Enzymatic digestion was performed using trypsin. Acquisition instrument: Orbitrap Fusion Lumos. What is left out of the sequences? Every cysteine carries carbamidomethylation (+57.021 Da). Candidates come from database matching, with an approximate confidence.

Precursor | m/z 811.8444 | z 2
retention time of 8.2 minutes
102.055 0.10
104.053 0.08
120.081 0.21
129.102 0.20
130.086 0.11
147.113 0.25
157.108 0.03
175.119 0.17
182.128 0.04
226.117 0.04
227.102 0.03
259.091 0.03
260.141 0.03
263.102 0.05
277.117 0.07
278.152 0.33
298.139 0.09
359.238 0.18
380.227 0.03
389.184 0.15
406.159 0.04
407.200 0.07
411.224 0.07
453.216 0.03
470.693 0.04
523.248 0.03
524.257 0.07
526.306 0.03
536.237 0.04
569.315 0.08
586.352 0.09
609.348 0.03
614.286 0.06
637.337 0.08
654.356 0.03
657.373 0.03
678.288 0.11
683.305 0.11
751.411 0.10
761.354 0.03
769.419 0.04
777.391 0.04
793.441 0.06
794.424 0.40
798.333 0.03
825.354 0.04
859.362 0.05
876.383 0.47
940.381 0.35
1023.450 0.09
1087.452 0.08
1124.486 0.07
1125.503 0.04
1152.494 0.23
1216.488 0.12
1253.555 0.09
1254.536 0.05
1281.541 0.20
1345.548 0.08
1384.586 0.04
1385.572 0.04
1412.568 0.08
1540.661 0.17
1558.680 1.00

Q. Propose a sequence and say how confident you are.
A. RM(ox)TGSEFDFEEMK (prob. 0.99)

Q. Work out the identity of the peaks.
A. 876.383 -> b8-CH4SO, 940.381 -> b8, 278.152 -> y2, 147.113 -> y1, 1152.494 -> b10-CH4SO, 120.081 -> F immonium, 1281.541 -> b11-CH4SO, 129.102 -> y1-H2O, 389.184 -> y3-H2O, 1216.488 -> b10, 683.305 -> y5, 130.086 -> y1-NH3, 678.288 -> b6, 102.055 -> E immonium, 1023.450 -> b9-CH4SO, 1087.452 -> b9, 1412.568 -> b12-CH4SO, 104.053 -> M immonium, 614.286 -> b6-CH4SO, 470.693 -> b8++, 536.237 -> y4, 825.354 -> b7, 406.159 -> int. FEE, 260.141 -> y2-H2O, 761.354 -> b7-CH4SO, 798.333 -> y6

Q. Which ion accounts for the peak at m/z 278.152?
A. Ion: y2. m/z: 278.152. Corresponds to the last 2 residues (MK), charge 1+.